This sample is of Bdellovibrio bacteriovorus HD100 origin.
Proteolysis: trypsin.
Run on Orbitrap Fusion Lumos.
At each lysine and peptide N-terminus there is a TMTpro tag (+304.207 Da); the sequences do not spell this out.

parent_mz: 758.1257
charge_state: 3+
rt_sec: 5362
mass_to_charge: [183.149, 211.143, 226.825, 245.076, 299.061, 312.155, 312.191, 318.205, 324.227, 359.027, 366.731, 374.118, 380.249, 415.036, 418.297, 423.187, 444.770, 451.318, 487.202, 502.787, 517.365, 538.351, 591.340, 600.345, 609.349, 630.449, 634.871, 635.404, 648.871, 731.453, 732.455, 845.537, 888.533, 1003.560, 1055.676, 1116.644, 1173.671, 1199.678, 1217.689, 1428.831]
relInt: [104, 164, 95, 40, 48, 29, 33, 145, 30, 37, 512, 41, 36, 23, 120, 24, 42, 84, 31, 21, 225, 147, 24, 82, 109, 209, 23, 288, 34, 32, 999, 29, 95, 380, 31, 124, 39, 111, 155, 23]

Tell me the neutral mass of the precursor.
Using (m/z − 1.00728) × 3, the mass is 2271.355 Da.

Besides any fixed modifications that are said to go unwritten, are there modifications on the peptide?
No, there is none to report.

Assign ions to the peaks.
451.318 [y1 +K]; 538.351 [y2 +S]; 635.404 [y3 +P]; 318.205 [y3^2]; 732.455 [y4 +P]; 366.731 [y4^2]; 845.537 [y5 +L]; 1055.676 [y7 +PL]; 418.297 [b1 +L]; 517.365 [b2 +V]; 630.449 [b3 +L]; 888.533 [b5 +EE]; 1003.560 [b6 +D]; 1116.644 [b7 +L]; 1217.689 [b8 +T]; 1199.678 [b8-H2O]; 183.149 [internal-PL-CO]; 211.143 [internal-PL]; 245.076 [internal-ED]; 312.191 [internal-LTP]; 324.227 [internal-PLL]; 374.118 [internal-EED]; 487.202 [internal-LEED]

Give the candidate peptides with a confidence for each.
LVLEEDLTPLLPPSK, firm

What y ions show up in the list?
y1, y2, y3, y4, y5 and y7.

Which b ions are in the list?
b1, b2, b3, b5, b6, b7 and b8.

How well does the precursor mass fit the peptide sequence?
Against the calculated m/z of 758.1268, the error is -1.5 ppm.

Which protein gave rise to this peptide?
Phosphoglucosamine mutase (glmM, Q6MLS4), residues 139 to 153.